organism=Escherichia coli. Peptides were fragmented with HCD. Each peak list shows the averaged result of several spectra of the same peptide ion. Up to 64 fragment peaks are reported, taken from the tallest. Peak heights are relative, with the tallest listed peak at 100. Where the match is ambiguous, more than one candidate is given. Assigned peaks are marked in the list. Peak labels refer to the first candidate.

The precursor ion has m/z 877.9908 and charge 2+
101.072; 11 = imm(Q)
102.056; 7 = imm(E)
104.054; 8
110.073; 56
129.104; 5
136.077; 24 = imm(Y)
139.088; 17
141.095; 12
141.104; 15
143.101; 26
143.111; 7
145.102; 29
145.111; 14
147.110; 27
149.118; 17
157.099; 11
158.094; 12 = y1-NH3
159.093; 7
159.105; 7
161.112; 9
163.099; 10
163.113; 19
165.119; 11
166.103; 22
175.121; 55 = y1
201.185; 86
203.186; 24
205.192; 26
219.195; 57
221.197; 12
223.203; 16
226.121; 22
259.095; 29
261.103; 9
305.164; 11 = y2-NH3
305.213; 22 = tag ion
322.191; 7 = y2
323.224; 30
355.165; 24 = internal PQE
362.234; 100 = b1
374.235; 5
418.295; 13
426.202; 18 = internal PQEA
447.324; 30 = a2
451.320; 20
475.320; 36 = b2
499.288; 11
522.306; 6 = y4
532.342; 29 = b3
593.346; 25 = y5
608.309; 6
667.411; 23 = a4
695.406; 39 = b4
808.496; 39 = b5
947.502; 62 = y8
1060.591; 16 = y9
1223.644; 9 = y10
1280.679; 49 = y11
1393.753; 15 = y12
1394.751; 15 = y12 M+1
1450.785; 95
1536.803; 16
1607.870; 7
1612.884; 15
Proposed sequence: [+304.2054]-GIGYLPQEASIFR
Certainty: firm
Modified residues: an iTRAQ 8-plex tag on the N-terminus
Chemical formula: C74[13C]7H127N20[15N]O22
Calculated monoisotopic mass: 1753.9670 Da
Matched intensity: 45%
Bonds covered: 9 of 12
From protein: Lipopolysaccharide export system ATP-binding protein LptB (lptB, P0A9V1)
Location: 79-91
Protein's organism: Escherichia coli